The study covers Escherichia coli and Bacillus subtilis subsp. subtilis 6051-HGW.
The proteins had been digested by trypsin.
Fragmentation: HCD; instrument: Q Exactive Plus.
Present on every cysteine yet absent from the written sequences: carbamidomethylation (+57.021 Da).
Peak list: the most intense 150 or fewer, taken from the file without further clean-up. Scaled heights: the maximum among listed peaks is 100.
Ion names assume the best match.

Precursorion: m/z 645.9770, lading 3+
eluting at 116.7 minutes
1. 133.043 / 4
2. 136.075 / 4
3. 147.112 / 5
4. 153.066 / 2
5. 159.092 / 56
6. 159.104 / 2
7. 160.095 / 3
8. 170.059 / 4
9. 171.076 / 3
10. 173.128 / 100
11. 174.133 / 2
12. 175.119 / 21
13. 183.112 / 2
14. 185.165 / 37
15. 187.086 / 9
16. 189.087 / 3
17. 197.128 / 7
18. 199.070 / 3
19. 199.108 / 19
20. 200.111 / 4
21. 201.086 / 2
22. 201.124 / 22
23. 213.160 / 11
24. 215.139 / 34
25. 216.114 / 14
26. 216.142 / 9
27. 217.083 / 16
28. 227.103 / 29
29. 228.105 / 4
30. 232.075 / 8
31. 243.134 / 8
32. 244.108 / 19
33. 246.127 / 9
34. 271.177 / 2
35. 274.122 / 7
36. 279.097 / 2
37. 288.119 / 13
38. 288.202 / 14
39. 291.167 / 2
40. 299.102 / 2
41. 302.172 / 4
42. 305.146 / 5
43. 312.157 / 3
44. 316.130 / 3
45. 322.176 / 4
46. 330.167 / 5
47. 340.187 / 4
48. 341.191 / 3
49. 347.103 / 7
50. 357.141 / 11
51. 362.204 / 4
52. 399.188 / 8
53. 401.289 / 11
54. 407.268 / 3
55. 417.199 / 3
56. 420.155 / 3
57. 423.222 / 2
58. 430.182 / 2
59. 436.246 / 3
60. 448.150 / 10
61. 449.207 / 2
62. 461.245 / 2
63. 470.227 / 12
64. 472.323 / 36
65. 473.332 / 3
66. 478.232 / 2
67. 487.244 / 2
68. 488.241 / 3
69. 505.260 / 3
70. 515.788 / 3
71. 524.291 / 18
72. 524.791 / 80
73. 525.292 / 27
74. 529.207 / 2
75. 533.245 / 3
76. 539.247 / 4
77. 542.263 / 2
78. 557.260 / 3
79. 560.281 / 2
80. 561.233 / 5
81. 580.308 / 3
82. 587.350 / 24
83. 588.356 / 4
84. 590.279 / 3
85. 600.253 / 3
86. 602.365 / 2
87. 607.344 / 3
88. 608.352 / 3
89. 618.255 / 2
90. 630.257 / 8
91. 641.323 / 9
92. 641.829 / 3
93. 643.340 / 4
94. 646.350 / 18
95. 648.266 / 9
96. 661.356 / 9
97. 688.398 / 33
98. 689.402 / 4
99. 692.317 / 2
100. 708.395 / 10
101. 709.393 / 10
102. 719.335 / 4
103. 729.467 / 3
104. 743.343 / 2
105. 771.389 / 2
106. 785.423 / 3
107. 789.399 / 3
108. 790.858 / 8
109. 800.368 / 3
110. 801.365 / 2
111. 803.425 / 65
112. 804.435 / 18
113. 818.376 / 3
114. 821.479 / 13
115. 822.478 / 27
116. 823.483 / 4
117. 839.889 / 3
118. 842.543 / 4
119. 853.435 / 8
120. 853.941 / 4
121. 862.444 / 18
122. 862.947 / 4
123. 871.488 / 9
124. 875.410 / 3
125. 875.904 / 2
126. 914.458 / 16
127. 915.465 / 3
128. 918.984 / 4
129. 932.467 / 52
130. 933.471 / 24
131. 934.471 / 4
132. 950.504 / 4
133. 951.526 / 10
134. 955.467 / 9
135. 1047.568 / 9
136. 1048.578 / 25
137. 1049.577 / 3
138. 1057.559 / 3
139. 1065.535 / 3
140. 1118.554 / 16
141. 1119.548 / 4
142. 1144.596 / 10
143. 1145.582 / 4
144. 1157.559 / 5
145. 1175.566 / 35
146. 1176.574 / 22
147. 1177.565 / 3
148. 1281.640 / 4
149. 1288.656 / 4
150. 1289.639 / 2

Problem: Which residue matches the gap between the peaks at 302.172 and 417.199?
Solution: Delta = 115.027; match: aspartate (D) (residue mass 115.027).

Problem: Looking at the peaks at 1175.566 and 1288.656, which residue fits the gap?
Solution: The gap comes to 113.090. The residue that fits is leucine or isoleucine (L/I), residue mass 113.084.

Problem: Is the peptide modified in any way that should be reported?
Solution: Nope.

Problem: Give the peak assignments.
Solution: immonium C(cam) 133.043; immonium W 159.092; immonium W 13C 160.095; a2 173.128; a2 13C 174.133; y1 175.119; b2-H2O 183.112; int TD-CO 189.087; int IT-H2O 197.128; int TD-H2O 199.070; b2 201.124; int IT 215.139; int GW-CO 216.114; int IT 13C 216.142; int TD 217.083; int AC 232.075; int GW 244.108; int CI-CO 246.127; y2-NH3 271.177; int CI 274.122; int TDA 288.119; y2 288.202; b3 302.172; int ITD-H2O 312.157; int WE 316.130; int ITD 330.167; int DAC 347.103; b4-H2O 399.188; y3 401.289; b4 417.199; int TDAC 448.150; b5-H2O 470.227; y4 472.323; b5 488.241; y5 587.350; y5 13C 588.356; b6-H2O 630.257; b6 648.266; y6 688.398; y6 13C 689.402; b7-H2O 743.343; y7-H2O 785.423; b8-H2O 800.368; b8-H2O 13C 801.365; y7 803.425; y7 13C 804.435; b8 818.376; y8-H2O 914.458; y8-H2O 13C 915.465; y8 932.467; y8 13C 933.471; y8 13C2 934.471; y9 1118.554; y9 13C 1119.548; y10-H2O 1157.559; y10 1175.566; y10 13C 1176.574; y11 1288.656

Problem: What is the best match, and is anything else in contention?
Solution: SITDACIGWEDTDALLR
Probability: 0.99
Likely also present: ELPELTAEFIK (2+, m/z 645.35): y1 147.112; b2 243.134; b3 340.187; y3 407.268; y5 607.344; y6 708.395; y7 821.479; y9 1047.568